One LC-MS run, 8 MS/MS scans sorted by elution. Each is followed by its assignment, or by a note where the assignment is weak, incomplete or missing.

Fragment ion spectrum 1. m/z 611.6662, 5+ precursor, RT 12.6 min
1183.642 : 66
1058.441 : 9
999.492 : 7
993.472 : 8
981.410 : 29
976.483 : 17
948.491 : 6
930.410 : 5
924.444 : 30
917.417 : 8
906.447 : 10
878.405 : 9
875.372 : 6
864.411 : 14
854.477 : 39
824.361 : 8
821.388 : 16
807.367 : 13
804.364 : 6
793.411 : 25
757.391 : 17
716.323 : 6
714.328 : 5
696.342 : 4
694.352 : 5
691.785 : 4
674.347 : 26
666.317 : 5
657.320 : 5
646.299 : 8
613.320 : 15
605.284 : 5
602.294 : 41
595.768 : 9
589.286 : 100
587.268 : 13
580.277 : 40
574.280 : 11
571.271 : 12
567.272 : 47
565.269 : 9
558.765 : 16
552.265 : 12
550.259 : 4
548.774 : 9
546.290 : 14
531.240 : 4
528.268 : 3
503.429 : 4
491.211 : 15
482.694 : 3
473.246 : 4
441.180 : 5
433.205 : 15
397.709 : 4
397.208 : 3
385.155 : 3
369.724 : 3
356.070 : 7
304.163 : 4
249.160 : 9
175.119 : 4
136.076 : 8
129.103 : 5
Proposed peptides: no peptide assigned

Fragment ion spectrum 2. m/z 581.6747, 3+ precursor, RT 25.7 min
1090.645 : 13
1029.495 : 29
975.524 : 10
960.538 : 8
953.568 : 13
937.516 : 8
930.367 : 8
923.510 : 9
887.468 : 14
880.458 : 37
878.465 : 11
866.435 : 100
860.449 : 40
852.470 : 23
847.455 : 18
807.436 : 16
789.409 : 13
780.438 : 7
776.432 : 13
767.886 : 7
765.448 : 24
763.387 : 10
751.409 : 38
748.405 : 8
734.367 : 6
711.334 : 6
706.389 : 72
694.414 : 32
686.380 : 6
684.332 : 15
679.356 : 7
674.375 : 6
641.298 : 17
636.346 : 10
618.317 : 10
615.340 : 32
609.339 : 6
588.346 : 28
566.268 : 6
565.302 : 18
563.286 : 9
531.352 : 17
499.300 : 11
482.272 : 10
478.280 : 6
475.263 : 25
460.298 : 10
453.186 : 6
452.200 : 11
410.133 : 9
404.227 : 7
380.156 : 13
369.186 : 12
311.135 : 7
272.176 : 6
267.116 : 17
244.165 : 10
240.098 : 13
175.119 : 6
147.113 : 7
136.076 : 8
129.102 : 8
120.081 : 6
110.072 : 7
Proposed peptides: {"IAFLAHHGILQQVAPK": 0.60}
Fragment assignments:
110.07  imm. H
120.08  imm. F
129.10  y1-H2O
147.11  y1
244.17  y2
706.39  b13-NH3++
847.46  b8
953.57  y9
960.54  b9
1090.65  y10
Looks chimeric with: MYDYLAATGR/2 at m/z 580.77, with y1 175.12, y4 404.23, y5 475.26, y6 588.35, y7 751.41, y8 866.44, y9 1029.50

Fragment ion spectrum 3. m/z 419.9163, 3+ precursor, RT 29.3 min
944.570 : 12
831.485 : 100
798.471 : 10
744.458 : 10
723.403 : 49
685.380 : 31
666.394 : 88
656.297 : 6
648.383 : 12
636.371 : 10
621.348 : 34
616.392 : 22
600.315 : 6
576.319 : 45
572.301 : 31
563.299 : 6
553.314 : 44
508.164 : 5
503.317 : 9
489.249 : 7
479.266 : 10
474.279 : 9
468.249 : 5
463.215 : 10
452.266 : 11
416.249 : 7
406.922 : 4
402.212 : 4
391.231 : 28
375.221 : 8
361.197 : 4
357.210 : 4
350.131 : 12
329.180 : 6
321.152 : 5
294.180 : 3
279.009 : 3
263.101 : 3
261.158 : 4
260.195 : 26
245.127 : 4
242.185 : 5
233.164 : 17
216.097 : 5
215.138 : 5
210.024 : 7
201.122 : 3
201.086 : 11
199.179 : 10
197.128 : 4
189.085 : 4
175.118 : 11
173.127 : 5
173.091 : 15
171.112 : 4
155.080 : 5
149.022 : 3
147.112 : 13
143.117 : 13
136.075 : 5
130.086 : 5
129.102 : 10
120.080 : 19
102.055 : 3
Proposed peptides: {"GRPLLELGGAFK": 0.75}
Fragment assignments:
102.06  imm. E
120.08  imm. F
129.10  y1-H2O
130.09  y1-NH3
147.11  y1
294.18  y2
361.20  y7++
474.28  y9++
479.27  y5
648.38  b6-H2O
666.39  b6

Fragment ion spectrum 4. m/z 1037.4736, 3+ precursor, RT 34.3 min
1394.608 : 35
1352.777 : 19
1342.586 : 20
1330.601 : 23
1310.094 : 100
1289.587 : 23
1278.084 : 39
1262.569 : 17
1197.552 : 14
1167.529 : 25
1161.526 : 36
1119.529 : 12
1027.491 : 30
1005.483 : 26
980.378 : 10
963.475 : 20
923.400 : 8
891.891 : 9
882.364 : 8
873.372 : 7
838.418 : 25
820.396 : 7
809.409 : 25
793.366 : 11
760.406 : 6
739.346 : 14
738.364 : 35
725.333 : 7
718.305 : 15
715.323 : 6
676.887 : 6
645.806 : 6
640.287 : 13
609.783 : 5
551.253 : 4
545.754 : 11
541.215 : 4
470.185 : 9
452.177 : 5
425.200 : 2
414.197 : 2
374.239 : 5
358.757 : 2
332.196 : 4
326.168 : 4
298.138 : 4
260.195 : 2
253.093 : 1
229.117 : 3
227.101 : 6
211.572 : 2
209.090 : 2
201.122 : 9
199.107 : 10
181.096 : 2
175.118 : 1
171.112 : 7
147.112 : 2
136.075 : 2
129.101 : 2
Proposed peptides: unknown

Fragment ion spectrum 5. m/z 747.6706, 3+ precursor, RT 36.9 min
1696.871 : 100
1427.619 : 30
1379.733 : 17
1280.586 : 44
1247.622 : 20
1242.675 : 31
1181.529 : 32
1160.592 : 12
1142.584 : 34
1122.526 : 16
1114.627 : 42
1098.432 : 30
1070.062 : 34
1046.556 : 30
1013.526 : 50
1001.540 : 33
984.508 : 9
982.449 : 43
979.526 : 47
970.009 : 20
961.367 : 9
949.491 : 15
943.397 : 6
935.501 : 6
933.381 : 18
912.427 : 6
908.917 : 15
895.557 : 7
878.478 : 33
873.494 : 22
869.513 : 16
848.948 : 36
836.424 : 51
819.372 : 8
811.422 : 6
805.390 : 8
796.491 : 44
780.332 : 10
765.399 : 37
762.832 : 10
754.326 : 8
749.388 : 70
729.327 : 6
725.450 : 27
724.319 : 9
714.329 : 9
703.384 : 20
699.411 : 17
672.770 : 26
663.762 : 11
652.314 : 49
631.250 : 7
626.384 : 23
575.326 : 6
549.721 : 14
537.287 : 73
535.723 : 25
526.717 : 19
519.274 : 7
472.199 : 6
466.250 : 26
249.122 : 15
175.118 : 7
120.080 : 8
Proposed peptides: unidentified

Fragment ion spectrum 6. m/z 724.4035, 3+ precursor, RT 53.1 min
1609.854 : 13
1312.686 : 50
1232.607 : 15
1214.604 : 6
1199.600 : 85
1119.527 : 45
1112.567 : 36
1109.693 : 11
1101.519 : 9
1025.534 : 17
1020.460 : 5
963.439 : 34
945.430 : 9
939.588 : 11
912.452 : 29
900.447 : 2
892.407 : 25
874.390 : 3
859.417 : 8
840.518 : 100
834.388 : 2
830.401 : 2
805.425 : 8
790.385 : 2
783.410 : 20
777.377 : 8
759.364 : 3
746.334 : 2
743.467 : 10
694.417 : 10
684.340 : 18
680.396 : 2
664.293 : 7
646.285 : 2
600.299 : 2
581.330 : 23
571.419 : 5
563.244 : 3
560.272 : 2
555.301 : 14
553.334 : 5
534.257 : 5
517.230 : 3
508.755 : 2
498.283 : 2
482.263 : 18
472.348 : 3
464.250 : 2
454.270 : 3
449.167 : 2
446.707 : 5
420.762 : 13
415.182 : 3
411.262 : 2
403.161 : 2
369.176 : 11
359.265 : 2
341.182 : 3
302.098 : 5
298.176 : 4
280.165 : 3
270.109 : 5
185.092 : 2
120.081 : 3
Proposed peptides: unassigned

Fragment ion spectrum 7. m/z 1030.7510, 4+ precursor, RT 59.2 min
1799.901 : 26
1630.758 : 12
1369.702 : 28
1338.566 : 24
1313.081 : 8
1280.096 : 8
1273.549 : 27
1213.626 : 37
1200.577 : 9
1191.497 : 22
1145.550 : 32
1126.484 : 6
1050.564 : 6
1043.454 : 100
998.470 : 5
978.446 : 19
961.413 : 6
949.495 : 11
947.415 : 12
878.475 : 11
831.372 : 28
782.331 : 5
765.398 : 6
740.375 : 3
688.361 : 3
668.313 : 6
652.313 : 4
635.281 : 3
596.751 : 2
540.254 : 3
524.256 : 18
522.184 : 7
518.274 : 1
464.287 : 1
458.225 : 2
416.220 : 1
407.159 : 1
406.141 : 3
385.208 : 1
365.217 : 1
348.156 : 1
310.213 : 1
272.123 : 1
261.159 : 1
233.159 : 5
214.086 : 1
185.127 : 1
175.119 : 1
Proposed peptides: {"ALEAFGVSDQEWGVNVQPYSGSPANFGVYTALLQPHDR": 0.90}
Share of listed intensity explained: 31%
Fragment assignments:
175.12  y1
185.13  b2
348.16  EAF internal
385.21  b4
524.26  y4
635.28  y5-NH3
652.31  y5
688.36  b7
765.40  y6
878.48  y7
1050.56  y9
1145.55  y21++
1200.58  y22-H2O++
1213.63  y10
1369.70  y12

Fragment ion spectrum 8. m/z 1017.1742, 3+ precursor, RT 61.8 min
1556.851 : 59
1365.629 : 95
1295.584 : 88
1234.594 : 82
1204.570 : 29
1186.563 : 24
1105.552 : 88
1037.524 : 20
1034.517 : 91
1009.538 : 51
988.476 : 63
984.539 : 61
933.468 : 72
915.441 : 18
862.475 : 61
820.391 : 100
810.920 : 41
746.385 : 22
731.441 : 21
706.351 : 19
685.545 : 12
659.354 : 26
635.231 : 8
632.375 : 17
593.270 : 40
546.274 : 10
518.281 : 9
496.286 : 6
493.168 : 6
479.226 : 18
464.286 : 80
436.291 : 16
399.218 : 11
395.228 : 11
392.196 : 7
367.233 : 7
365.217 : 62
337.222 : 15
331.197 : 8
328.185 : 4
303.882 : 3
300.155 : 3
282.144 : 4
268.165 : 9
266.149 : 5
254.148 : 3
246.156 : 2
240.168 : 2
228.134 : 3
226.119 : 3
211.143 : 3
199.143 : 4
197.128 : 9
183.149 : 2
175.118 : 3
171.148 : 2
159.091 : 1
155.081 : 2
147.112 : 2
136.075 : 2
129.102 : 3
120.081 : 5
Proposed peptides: unknown

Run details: Species sampled: Polytomella sp. SAG 198.80. Experimental condition: strain: SAG 198.80; material: cells; medium: HAP medium with acetate (1 gC/L); time: exponential growth phase. Enzyme used for proteolysis: trypsin. Spectra were acquired on Q Exactive HF.